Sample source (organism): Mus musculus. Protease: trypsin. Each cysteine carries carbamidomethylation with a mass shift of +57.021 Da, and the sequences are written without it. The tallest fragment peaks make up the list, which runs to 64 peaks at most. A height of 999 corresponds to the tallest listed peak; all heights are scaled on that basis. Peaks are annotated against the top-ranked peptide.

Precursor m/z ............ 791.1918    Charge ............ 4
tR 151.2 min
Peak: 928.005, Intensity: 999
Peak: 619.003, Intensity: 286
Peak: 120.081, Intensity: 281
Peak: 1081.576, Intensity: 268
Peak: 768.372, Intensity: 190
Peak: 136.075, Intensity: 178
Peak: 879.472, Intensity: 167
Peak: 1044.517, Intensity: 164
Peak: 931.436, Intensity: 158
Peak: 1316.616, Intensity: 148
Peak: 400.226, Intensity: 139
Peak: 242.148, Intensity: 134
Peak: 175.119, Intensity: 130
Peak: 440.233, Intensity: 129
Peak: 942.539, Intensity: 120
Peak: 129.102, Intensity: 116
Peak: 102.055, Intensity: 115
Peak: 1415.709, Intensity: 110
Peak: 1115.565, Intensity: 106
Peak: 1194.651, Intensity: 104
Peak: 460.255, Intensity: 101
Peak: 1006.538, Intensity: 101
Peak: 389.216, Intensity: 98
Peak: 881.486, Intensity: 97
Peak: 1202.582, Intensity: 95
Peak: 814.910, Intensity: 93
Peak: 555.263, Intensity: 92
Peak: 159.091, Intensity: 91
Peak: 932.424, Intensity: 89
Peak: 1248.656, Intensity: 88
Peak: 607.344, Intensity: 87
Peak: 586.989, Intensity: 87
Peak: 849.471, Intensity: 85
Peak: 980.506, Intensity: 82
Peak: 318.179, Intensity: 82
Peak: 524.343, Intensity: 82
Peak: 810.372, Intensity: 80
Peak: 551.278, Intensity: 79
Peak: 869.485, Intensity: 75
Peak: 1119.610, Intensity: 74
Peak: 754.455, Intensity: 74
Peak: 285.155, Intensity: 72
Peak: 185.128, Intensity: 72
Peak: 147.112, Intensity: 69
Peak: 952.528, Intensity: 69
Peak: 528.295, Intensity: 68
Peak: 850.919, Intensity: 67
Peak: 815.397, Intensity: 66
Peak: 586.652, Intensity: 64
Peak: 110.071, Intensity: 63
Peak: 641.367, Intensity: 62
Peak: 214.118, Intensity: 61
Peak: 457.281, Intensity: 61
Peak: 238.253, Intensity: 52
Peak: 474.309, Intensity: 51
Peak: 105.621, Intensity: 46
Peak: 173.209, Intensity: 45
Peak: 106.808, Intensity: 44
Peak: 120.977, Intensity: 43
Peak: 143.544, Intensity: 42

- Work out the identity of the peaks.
  * 175.12 = y1 +R
* 400.23 = y3 +PQ
* 528.30 = y4 +Q
* 641.37 = y5 +L
* 754.46 = y6 +L
* 869.49 = y7 +D
* 1006.54 = y8 +H
* 1119.61 = y9 +L
* 1248.66 = y10 +E
* 879.47 = y15 2+
* 586.65 = y15 3+
* 928.01 = y16 2+ +P
* 619.00 = y16 3+
* 524.34 = b5
* 881.49 = b8 +LDE
* 952.53 = b9 +A
* 1081.58 = b10 +E
* 1194.65 = b11 +L
* 185.13 = AL internal
* 242.15 = LQ internal
* 607.34 = PPALLD internal
* 102.06 = immonium E
* 110.07 = immonium H
* 586.99 = y15 3+ 13C

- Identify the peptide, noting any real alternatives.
  TPLLVLDEAELLPPALLDELHDLLQPQR
Chance of being right: 0.99
Runners-up: none

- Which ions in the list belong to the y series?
  y1, y3, y4, y5, y6, y7, y8, y9, y10, y15 and y16.

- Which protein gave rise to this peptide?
  Torsin-4A (Tor4a, Q8BH02), residues 255 to 282.

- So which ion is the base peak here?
  It is y16 2+ at m/z 928.005: the last 16 residues (PPALLDELHDLLQPQR), charge 2+.